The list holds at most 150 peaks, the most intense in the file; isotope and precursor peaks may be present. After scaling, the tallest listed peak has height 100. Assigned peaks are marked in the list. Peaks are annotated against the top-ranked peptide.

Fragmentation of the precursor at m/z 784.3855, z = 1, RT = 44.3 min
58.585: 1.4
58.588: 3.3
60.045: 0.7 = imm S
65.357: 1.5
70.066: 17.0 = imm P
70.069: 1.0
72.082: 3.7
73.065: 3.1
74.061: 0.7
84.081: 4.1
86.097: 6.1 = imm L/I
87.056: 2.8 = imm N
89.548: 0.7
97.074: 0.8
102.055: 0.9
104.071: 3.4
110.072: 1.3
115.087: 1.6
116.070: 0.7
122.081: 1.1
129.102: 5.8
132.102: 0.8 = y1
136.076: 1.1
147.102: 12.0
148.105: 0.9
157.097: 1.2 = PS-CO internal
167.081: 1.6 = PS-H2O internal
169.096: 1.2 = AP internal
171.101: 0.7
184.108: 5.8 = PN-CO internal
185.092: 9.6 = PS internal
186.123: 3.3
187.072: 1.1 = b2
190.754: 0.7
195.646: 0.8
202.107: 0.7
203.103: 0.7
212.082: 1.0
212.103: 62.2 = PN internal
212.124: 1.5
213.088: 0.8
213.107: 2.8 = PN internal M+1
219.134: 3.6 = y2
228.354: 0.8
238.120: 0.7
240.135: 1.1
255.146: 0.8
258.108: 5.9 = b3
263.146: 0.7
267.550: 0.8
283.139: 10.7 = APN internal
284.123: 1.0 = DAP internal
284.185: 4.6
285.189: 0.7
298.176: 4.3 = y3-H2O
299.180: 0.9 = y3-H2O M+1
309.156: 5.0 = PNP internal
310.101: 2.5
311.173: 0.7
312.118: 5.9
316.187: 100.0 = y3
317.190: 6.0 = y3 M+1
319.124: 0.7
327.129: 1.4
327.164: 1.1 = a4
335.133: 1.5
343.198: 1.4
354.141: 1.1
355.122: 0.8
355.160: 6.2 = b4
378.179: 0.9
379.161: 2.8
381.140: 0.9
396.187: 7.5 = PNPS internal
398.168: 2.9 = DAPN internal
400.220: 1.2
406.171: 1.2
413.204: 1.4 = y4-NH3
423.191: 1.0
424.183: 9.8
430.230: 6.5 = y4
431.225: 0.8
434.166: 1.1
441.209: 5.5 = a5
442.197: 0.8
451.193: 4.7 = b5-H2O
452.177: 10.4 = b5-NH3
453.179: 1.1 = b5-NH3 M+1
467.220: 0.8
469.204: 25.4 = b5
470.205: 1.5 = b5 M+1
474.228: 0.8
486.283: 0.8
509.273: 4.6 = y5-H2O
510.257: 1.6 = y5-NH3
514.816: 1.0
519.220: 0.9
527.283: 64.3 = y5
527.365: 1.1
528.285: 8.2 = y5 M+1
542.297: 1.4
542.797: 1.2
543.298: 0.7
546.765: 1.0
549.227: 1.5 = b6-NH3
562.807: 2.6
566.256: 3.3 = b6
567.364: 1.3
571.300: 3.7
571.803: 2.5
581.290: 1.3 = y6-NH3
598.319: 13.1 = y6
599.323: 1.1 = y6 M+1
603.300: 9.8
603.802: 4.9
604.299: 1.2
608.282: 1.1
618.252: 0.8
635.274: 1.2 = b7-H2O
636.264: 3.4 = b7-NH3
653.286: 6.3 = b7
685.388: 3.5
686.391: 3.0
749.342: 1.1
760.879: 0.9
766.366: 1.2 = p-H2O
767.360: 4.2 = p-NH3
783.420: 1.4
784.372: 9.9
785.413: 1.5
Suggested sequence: ADAPNPSL [near certain, 99%]
Matched intensity: 73%; Source protein: Histone chaperone ASF1B (ASF1B, Q9NVP2); Position in protein: 76-83; Species: Homo sapiens

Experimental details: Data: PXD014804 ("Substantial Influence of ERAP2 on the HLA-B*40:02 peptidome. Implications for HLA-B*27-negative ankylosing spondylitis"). The sample was obtained from Homo sapiens. The study asks how the aminopeptidase ERAP2 shapes the peptide repertoire presented by HLA-B*40:02, an MHC class I allele linked to ankylosing spondylitis. HLA-B*40:02-bound peptides from wild-type and CRISPR ERAP2-knockout C1R-B*40:02 transfectant cells were compared by label-free quantitative LC-MS/MS, with three independent preparations per cell line. Sample conditions: strain: HMy2.C1R transfected with HLA-B*40:02; material: B lymphoblastoid cells; extract: HLA class I-bound peptides (W6/32 immunoaffinity, acid elution). No protease step here; the peptides were measured undigested. Instrument used: Q Exactive. Fragmentation used: HCD.